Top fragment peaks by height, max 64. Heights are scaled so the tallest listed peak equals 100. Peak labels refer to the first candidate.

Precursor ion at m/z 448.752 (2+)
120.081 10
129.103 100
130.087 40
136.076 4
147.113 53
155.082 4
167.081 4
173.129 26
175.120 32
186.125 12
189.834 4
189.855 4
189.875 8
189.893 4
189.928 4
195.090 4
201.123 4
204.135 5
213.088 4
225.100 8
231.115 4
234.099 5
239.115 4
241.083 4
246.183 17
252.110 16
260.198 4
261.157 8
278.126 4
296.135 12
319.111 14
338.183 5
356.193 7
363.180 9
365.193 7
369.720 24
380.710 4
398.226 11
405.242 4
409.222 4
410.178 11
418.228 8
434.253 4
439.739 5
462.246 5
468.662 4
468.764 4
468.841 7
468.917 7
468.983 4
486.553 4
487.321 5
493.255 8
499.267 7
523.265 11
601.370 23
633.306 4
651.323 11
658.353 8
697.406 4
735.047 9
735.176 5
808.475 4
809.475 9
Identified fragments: 147.113 [y1]; 246.183 [y2]; 487.321 [y4]; 601.370 [y5]; 369.720 [y6++]; 398.226 [y7++]; 296.135 [b3]; 410.178 [b4]; 523.265 [b5]; 651.323 [b6]; 129.103 [y1-H2O]; 130.087 [y1-NH3]; 278.126 [b3-H2O]; 633.306 [b6-H2O]; 439.739 [precursor-H2O++]; 356.193 [int. NLQ]; 365.193 [int. HNL]; 493.255 [int. HNLQ]
Candidate peptides:
1. TGHNLQVK	secure, 99%
Modifications: none | Formula: C38H65N13O12 | Cleavages seen: 7 of 7 | Stretches of unproven order: none

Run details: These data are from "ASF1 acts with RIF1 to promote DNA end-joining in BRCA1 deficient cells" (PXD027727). Origin (species): Homo sapiens. Recorded for this sample: strain: HEK293T; material: cells; genotype: SFB tag knock-in at endogenous RIF1 N-terminus; treatment: bait: SFB-RIF1; extract: chromatin fraction, tandem affinity purification. Proteins were subjected to digestion with trypsin. How were the spectra acquired? On Q Exactive HF, using HCD.